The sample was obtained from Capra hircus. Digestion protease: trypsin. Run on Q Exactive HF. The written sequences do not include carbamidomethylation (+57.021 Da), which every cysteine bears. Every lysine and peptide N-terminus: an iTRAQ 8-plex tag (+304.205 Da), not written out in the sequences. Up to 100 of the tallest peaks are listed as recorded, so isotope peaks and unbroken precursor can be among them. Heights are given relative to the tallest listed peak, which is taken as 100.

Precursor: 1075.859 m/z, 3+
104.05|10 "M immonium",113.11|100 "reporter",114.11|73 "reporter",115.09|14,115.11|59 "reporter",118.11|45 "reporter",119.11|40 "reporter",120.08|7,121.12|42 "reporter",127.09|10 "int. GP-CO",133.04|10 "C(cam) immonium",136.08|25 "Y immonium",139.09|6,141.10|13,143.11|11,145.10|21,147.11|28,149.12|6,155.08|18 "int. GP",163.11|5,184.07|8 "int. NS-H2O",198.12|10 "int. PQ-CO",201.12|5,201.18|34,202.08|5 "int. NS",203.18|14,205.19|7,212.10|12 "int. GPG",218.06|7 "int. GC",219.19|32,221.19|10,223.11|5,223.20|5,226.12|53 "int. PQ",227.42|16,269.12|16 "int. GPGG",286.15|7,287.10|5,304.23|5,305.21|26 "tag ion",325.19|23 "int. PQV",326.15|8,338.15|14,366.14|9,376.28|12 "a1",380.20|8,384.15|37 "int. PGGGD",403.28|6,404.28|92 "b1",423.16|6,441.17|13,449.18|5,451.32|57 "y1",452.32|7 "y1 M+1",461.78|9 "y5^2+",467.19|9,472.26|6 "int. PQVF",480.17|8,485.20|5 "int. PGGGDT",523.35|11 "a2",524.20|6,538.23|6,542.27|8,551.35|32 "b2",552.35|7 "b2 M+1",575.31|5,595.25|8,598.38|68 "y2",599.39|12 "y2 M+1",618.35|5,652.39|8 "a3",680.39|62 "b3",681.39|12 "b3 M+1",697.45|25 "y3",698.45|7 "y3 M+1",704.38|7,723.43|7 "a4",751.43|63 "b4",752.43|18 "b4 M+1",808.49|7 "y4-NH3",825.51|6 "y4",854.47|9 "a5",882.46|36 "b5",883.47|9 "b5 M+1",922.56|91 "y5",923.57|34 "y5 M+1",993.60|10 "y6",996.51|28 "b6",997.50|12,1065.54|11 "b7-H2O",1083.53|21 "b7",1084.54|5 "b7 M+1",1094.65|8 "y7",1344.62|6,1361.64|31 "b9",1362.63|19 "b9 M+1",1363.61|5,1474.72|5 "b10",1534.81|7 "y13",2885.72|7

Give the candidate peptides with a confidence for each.
VFEAMNSYDLGCGPGGGDTAPQVFK
Posterior probability: 99%

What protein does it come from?
Uncharacterized protein (LOC102189753, A0A452FKE5), residues 605 to 629 (not unique: other genes encoding it, 1).

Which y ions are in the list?
y1, y2, y3, y4, y5, y6, y7 and y13.

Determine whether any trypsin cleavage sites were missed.
No site was missed.

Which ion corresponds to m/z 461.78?
For m/z 461.78, the assignment is y5^2+: the last 5 residues (PQVFK), charge 2+.